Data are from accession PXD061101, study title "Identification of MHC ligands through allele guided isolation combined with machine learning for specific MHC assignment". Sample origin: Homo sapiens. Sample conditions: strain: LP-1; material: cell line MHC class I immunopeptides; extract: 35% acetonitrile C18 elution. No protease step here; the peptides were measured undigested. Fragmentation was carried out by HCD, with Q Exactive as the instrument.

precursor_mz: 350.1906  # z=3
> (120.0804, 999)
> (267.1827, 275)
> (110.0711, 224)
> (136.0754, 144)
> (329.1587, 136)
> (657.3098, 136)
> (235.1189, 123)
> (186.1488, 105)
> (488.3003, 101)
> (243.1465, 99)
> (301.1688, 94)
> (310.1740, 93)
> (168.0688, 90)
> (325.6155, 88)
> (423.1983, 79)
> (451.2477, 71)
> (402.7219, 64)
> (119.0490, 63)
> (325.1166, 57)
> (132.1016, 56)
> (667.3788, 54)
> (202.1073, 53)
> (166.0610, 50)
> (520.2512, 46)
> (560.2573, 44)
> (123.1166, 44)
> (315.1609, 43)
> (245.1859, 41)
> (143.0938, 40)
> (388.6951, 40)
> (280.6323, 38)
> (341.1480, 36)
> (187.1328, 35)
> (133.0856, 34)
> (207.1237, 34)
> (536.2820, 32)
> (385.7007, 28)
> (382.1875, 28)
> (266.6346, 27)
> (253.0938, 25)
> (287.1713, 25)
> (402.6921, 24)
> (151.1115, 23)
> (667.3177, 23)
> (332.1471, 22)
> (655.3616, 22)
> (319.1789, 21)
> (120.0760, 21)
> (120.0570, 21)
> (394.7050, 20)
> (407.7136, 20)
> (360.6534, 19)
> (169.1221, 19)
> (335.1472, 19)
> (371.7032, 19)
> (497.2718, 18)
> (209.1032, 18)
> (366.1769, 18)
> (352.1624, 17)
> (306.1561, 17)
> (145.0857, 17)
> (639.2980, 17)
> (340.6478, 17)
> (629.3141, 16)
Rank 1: FPHAVDHIL
Estimated confidence: confident, 99%
Competing matches: none in contention
Chemical formula: C50H73N13O12; Theoretical neutral mass: 1047.5502 Da; Precursor error: -0.2 ppm; Share of listed intensity explained: 46%; Backbone bonds with an ion: 7 of 8; Organism: Homo sapiens; Neutral mass: 1047.550 Da; Order taken from the database: A4-V5
Fragment annotation: immonium H at 110.0711; immonium F at 120.0804; y1 at 132.1016; y2 at 245.1859; y8+++ at 301.1688; PHA internal at 306.1561; VDH internal at 352.1624; DHI internal at 366.1769; b3 at 382.1875; b7++ at 402.6921; y7++ at 402.7219; HAVD internal at 423.1983; y8++ at 451.2477; y4 at 497.2718; PHAVD internal at 520.2512; PHAVDH internal at 657.3098; b6 at 667.3177; y6 at 667.3788